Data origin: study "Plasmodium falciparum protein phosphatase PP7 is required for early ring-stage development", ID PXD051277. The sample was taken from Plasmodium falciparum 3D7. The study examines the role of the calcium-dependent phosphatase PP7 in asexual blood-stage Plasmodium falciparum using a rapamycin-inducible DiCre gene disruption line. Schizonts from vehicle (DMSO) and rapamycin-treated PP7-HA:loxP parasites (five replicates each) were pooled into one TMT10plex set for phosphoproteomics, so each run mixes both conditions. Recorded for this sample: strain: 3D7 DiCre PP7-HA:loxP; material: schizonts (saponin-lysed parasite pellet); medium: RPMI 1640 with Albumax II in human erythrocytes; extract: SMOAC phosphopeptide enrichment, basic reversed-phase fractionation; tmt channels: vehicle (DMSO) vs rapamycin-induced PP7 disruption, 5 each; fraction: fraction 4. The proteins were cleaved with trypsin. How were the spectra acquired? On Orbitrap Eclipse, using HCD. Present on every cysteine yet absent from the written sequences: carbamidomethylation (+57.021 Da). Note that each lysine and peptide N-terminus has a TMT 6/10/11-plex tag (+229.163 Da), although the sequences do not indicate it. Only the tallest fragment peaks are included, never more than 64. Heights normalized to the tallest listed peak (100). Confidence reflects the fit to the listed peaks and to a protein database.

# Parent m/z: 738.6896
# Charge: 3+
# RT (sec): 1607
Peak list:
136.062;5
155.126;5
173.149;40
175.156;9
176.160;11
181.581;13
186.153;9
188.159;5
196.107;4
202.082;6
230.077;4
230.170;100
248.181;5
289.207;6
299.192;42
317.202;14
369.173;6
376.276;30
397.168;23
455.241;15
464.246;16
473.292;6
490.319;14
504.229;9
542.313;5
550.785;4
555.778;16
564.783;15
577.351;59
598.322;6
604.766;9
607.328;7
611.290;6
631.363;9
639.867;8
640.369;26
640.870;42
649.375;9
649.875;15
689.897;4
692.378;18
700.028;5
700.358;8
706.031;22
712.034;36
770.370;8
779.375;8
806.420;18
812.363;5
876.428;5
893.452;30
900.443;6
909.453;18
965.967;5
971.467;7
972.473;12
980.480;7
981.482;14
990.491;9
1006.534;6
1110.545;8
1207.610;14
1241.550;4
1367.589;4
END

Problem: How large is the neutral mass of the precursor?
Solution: Result 2213.047 Da; calc: (m/z − 1.00728) × 3.

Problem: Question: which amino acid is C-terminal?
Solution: Lysine, i.e. K.

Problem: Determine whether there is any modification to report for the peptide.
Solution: Yes, list phosphorylation on S1.

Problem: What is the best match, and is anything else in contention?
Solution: S[+79.9663]PQRNDSNISNDSNK
Posterior probability: 98%
Close rivals: none in contention

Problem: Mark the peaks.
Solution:
230.170	whole tag
369.173	a1
376.276	y1
397.168	b1
455.241	b6-H3PO4++
473.292	y2-NH3
490.319	y2
504.229	b6++
555.778	b8-H3PO4++
577.351	y3
604.766	b8++
611.290	int(PQRND)
692.378	y4
706.031	precursor-H3PO4+++
770.370	b12-H3PO4++
806.420	y5
876.428	y6-NH3
893.452	y6
900.443	y14-H2O++
909.453	y14++
1006.534	y7
1110.545	b8-H3PO4
1207.610	y9

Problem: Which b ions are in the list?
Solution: b1, b6 and b8.

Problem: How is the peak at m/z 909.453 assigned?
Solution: The identity of the m/z 909.453 peak is y14++: the last 14 residues (PQRNDSNISNDSNK), charge 2+.

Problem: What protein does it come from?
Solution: Protein kinase domain-containing protein (PF3D7_1112100, Q8IIP2), residues 2199 to 2213.

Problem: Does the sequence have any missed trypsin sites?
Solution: Number missed: 1, directly after R4.